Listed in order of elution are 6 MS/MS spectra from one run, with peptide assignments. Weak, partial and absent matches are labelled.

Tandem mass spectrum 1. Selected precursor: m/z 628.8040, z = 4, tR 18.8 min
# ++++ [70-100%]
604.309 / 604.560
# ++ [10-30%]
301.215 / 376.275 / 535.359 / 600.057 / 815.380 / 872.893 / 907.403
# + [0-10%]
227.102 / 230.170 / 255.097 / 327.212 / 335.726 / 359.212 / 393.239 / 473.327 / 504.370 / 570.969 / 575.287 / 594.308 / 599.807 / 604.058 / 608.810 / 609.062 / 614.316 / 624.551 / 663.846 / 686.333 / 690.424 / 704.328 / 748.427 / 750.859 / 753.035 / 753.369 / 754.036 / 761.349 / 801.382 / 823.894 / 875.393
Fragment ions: no ion series assigned
Top hit: unidentified

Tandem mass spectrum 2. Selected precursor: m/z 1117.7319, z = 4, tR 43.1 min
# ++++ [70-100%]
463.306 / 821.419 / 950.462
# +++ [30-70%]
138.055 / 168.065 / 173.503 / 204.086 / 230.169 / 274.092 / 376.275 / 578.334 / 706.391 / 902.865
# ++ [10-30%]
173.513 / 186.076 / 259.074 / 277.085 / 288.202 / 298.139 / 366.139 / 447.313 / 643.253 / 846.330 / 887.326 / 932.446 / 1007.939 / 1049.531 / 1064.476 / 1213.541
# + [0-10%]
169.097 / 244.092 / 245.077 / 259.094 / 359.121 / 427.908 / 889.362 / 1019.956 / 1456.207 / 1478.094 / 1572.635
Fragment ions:
376.275: y1
463.306: y2
578.334: y3
706.391: y4
821.419: y5
950.462: y6
1049.531: y7
846.330: b16(2+)
902.865: b17(2+)
1007.939: b19(2+)
1064.476: b20(2+)
932.446: y6-18
169.097: int. PA
244.092: int. DQ
245.077: int. ED
259.074: int. EM[+15.9949]-18
259.094: int. EE
277.085: int. EM[+15.9949]
298.139: int. PAE
359.121: int. DQD
643.253: int. PAESEE
230.169: whole tag
Top hit: [+42.0106]-AGEGDQQDAAHNM[+15.9949]GNHLPLLPAESEEEDEM[+15.9949]EVEDQDSK[+229.1629] (good)
Precursor mass error: -2.1 ppm | Matched intensity: 62% | Bond coverage: 11 of 37 | Protein: Protein cereblon (CRBN, Q96SW2) | Organism: Homo sapiens | Order not shown by the fragments: A1-H16, P18-L19, P21-E31

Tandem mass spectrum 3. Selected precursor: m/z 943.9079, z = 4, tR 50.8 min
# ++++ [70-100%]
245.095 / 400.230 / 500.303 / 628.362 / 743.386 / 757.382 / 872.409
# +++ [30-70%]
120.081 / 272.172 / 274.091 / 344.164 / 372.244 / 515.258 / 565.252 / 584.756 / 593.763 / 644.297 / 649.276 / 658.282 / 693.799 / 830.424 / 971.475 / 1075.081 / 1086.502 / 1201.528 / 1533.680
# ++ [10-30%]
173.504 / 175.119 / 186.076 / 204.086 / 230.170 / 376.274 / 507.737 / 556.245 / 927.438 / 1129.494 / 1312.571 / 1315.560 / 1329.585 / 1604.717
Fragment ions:
175.119: y1
272.172: y2
400.230: y3
515.258: y4
644.297: y5
757.382: y6
872.409: y7
971.475: y8
1086.502: y9
1201.528: y10
1329.585: y11
1533.680: y13
1604.717: y14
372.244: b2
500.303: b3
628.362: b4
743.386: b5
830.424: b6
1312.571: y11-17
927.438: b7-18
1129.494: b9-98
1315.560: b11-98
245.095: int. PM[+15.9949]
344.164: int. PM[+15.9949]V
120.081: F immonium
230.170: whole tag
Top hit: [+229.1629]-AAQQDSDS[+79.9663]DGEALGGNPM[+15.9949]VAGFQDDVDLEDQPR (fair); [+229.1629]-AAQQDS[+79.9663]DSDGEALGGNPM[+15.9949]VAGFQDDVDLEDQPR (speculative)
Protein: Rab-like protein 6 (RABL6, Q3YEC7) | Organism: Homo sapiens

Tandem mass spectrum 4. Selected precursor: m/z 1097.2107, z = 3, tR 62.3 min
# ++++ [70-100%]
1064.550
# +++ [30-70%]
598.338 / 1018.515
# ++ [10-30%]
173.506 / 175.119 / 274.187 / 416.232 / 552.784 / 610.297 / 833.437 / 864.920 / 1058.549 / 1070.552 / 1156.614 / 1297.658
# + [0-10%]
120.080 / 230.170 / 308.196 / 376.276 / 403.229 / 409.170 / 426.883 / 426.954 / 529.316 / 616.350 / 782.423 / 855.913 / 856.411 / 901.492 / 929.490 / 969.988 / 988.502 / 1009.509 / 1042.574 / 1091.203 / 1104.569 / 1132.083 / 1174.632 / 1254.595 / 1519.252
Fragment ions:
175.119: y1
274.187: y2
403.229: y3
833.437: y7
1104.569: y9
552.784: y9(2+)
610.297: y10(2+)
864.920: y15(2+)
969.988: y17(2+)
1018.515: y18(2+)
1132.083: y20(2+)
1297.658: y23(2+)
416.232: b2
529.316: b3
1254.595: b9
855.913: y15-18(2+)
856.411: y15-17(2+)
1009.509: y18-18(2+)
598.338: b4-98
782.423: b6-98
929.490: b7-98
1042.574: b8-98
1156.614: b9-98
1064.550: precursor-98(3+)
1091.203: precursor-18(3+)
308.196: int. PPL
120.080: F immonium
230.170: whole tag
Top hit: [+229.1629]-GELS[+79.9663]PSFLNPPLPPSIDDRDLSTEEVR (good); [+229.1629]-GELSPS[+79.9663]FLNPPLPPSIDDRDLSTEEVR (speculative)
Precursor mass error: -0.5 ppm | Matched intensity: 83% | Bond coverage: 13 of 26 | Protein: Microtubule-associated protein 1A (MAP1A, P78559) | Organism: Homo sapiens | Order not shown by the fragments: G1-E2, P5-F7, L8-N9, P11-L12, P13-D17, R19-D20, L21-E24

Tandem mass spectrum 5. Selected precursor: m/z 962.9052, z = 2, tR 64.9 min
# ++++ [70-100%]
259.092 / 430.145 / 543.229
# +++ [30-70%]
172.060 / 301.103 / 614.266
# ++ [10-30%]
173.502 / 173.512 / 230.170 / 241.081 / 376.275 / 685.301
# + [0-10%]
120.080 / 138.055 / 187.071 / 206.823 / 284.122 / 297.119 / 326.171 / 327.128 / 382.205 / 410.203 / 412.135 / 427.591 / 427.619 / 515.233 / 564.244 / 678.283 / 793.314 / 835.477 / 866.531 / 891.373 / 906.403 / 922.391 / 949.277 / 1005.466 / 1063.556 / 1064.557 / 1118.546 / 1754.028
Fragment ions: no ion series assigned
Top hit: no reliable match

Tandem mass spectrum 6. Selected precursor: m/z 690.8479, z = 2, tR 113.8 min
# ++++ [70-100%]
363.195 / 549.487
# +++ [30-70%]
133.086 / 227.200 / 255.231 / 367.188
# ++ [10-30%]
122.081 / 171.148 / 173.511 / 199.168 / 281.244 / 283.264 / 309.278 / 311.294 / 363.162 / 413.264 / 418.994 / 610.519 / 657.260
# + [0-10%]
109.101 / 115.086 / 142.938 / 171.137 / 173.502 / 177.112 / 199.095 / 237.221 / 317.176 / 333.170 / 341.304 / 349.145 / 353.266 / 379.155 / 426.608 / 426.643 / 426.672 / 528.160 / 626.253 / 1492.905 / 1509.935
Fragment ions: no ion series assigned
Top hit: no peptide assigned

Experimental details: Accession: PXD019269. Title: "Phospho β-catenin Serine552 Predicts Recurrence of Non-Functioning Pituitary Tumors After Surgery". Sample organism: Homo sapiens. Proteolytic enzyme: trypsin. Fragmentation was carried out by HCD, with LTQ Orbitrap as the instrument.